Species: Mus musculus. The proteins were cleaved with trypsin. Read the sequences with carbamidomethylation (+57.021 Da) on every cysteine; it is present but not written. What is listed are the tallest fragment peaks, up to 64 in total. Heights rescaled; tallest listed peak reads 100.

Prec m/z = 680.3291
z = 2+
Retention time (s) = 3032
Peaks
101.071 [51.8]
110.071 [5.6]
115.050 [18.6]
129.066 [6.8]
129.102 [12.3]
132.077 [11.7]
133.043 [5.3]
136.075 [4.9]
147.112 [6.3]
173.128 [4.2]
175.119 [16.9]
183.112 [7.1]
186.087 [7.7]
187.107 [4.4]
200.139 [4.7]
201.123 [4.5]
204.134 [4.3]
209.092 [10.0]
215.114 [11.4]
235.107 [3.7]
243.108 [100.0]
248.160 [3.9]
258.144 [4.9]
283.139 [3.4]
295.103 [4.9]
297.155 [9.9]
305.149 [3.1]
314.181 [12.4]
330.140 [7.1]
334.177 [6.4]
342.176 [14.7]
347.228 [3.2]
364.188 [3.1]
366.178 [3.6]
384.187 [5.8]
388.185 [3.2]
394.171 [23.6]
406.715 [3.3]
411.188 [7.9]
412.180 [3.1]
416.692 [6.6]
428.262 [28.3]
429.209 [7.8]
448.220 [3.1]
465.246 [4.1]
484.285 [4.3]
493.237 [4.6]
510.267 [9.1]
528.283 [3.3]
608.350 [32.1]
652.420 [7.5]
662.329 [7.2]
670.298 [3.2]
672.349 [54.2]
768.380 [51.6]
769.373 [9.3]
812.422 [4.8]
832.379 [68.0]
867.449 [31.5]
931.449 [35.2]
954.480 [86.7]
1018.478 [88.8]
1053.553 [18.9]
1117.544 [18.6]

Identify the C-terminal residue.
R, arginine.

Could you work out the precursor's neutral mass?
Applying (m/z − 1.00728) × 2 yields 1358.644 Da.

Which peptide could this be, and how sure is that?
GGQVSVCPM[+15.9949]PGVR [99%]

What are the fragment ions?
y1	175.119
y4	428.262
y6	672.349
y7	832.379
y7(2+)	416.692
y8	931.449
y9	1018.478
y10	1117.544
b2	115.050
b3	243.108
b4	342.176
b5	429.209
b6	528.283
y3-NH3	314.181
y6-CH4SO	608.350
y7-CH4SO	768.380
y8-CH4SO	867.449
y9-CH4SO	954.480
y10-CH4SO	1053.553
b5-NH3	412.180
b6-H2O	510.267
b7-H2O	670.298
a3	215.114
internal GQ	186.087
internal VS	187.107
imm. Q	101.071
imm. C(cam)	133.043

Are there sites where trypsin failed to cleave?
No site was missed.

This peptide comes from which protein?
Integrin alpha-D (Itgad, Q3V0T4), residues 497 to 509.